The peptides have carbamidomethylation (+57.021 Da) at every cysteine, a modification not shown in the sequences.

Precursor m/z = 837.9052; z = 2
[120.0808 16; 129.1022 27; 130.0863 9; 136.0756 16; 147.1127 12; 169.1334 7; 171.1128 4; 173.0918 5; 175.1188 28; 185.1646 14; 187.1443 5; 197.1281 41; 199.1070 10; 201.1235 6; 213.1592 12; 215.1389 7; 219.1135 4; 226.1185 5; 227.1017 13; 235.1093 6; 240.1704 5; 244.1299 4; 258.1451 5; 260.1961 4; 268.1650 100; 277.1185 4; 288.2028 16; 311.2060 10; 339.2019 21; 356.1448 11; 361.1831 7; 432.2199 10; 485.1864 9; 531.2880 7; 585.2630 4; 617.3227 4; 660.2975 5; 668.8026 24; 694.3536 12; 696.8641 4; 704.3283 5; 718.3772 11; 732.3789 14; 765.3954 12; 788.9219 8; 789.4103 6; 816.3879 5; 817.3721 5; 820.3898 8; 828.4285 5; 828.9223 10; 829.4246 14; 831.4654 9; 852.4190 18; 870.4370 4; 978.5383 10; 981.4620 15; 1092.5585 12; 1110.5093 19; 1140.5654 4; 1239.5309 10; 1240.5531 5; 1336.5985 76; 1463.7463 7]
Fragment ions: immonium Y at 136.0756; a2 at 169.1334; internal VA at 171.1128; y1 at 175.1188; b2 at 197.1281; internal PE-CO at 199.1070; internal PE at 227.1017; internal AY at 235.1093; a3 at 240.1704; b3 at 268.1650; a4 at 311.2060; b4 at 339.2019; internal PEE at 356.1448; y3 at 361.1831; y4 at 432.2199; internal PEEE at 485.1864; y5 at 531.2880; y12-NH3^2 at 660.2975; y12^2 at 668.8026; y13^2 at 704.3283; y7 at 765.3954; y8 at 852.4190; y10 at 1110.5093; y12 at 1336.5985
Potential peptides: {"(+26.02)-LGAAPEEESAYVAGER": "highly likely"}
Mods: an acetaldehyde adduct on the N-terminus; Monoisotopic mass: 1673.7897 Da; Error: +3.7 ppm; Cleavages seen: 10 of 15; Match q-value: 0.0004; Protein match: NSFL1 cofactor p47 (Nsfl1c, Q9CZ44); Stretches of unproven order: L1-G2, P5-E6, A10-Y11, G14-E15

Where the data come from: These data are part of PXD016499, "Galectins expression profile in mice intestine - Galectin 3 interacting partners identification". The sample was sourced from Mus musculus. Conditions of this sample: strain: C57BL/6; material: jejunum enterocytes. Digestion: trypsin. Fragmentation: HCD.